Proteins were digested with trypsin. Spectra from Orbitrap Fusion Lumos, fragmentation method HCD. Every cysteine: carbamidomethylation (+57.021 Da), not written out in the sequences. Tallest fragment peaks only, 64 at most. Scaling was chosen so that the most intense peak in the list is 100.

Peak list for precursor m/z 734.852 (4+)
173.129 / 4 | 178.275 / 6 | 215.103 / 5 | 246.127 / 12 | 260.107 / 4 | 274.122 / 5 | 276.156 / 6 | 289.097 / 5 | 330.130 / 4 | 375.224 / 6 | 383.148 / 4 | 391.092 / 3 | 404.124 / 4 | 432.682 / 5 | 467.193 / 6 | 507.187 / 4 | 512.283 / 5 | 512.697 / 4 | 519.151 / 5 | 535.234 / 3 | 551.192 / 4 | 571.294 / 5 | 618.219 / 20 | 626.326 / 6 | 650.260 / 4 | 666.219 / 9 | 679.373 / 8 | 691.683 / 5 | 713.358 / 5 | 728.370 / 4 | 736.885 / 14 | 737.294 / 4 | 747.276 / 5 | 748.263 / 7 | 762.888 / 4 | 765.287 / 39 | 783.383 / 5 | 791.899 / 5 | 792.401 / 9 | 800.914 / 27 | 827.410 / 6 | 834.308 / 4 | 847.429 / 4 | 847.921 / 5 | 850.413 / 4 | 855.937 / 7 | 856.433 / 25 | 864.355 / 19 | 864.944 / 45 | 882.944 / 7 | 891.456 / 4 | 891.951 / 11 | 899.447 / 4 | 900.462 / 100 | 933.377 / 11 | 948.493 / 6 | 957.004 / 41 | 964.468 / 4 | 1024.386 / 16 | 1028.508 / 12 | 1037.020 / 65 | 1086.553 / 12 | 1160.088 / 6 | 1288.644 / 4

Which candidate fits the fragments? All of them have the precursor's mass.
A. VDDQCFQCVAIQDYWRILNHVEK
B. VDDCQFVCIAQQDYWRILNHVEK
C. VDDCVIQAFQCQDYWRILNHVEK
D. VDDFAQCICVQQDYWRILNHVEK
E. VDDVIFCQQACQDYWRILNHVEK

B, peptide VDDCQFVCIAQQDYWRILNHVEK. Compare the matched b and y ions: 13 for A, 20 for B, 10 for C, 10 for D and 9 for E.

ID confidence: almost certain
Ion assignments: y14++ = 900.462, y16++ = 1037.020, y13++ = 864.944, y15++ = 957.004, b6 = 765.287, y12++ = 800.914, y13-NH3++ = 856.433, b5 = 618.219, b7 = 864.355, b8 = 1024.386, y11++ = 736.885, internal-CI-CO = 246.127, y17++ = 1086.553, y16-NH3++ = 1028.508, y14-NH3++ = 891.951, y12-NH3++ = 792.401, y10++ = 679.373, y13-H2O++ = 855.937, b6-NH3 = 748.263, y18++ = 1160.088, y15-NH3++ = 948.493, y3 = 375.224, y5 = 626.326, y2 = 276.156, y4 = 512.283, internal-CI = 274.122, internal-DDCQ = 519.151, y16+++ = 691.683, b2 = 215.103, b6-H2O = 747.276, internal-CQ = 289.097, internal-DCQ = 404.124, y14-H2O++ = 891.456, internal-DCQF = 551.192, b3 = 330.130, y11-NH3++ = 728.370, a6 = 737.294, internal-VC = 260.107, internal-DDC = 391.092, internal-CQFV = 535.234